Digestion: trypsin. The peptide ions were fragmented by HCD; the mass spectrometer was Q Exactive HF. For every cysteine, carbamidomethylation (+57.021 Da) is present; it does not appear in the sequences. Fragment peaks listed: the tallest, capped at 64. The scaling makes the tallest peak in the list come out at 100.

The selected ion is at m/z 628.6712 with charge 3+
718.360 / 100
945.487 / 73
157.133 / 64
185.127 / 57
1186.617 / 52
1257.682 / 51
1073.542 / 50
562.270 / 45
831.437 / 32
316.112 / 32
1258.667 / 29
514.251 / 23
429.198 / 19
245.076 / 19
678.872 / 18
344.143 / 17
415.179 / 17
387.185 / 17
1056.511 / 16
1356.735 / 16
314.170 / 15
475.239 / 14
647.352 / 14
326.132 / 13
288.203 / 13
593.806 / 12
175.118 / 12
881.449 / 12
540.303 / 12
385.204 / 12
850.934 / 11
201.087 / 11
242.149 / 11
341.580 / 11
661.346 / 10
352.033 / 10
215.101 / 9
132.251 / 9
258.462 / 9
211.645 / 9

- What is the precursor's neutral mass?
  1882.992 Da, where the mass equals 3 times (m/z − 1.00728).

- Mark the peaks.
  157.13 (a2); 175.12 (y1); 185.13 (b2); 201.09 (int AE); 215.10 (int DV); 242.15 (int LQ); 245.08 (int ED); 314.17 (b3); 316.11 (int AED); 326.13 (int EDV-H2O); 344.14 (int EDV); 385.20 (int DVVA); 415.18 (int AEDV); 429.20 (b4); 475.24 (y3); 562.27 (y4); 661.35 (y5); 678.87 (y12++); 718.36 (y6); 831.44 (y7); 945.49 (y8); 1056.51 (y9-NH3); 1073.54 (y9); 1186.62 (y10); 1257.68 (y11); 1356.74 (y12)

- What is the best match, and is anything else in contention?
  IAEDVVALQNLGVSHYR - secure

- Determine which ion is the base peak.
  The peak at m/z 718.360 is y6: the last 6 residues (GVSHYR), charge 1+.

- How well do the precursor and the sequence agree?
  The error is +0.9 ppm, given a calculated m/z of 628.6706.

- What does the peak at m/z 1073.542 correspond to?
  m/z 1073.542 represents y9, namely the last 9 residues (QNLGVSHYR), charge 1+.